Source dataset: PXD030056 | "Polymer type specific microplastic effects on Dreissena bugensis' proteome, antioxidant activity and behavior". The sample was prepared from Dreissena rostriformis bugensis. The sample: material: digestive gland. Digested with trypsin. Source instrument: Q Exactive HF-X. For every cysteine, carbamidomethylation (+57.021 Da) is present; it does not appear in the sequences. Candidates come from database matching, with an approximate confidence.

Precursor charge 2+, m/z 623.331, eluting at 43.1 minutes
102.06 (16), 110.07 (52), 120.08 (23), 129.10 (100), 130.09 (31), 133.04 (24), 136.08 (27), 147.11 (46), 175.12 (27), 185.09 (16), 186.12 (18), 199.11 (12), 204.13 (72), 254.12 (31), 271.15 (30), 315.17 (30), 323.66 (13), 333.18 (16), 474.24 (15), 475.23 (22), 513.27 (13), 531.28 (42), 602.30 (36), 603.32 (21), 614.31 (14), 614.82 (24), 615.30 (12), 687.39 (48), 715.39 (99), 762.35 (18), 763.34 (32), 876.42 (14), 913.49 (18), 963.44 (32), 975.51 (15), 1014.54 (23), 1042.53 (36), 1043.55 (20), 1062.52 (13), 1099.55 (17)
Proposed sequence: NRPAYLPTEGK (prob. 0.99)
Modifications: none | Chemical formula: C55H88N16O17 | Explained intensity: 67% | Order not fixed by the main ion series: N1-R2, P3-Y5, P7-T8
Ion assignments: 102.06 is imm E, 129.10 is y1-18, 130.09 is y1-17, 136.08 is imm Y, 147.11 is y1, 186.12 is y2-18, 199.11 is internal PT, 204.13 is y2, 254.12 is b2-17, 271.15 is b2, 315.17 is y3-18, 333.18 is y3, 513.27 is y5-18, 531.28 is y5, 602.30 is b5, 614.82 is parent-17^2, 687.39 is a6, 715.39 is b6, 913.49 is b8, 975.51 is y9, 1042.53 is b9, 1099.55 is b10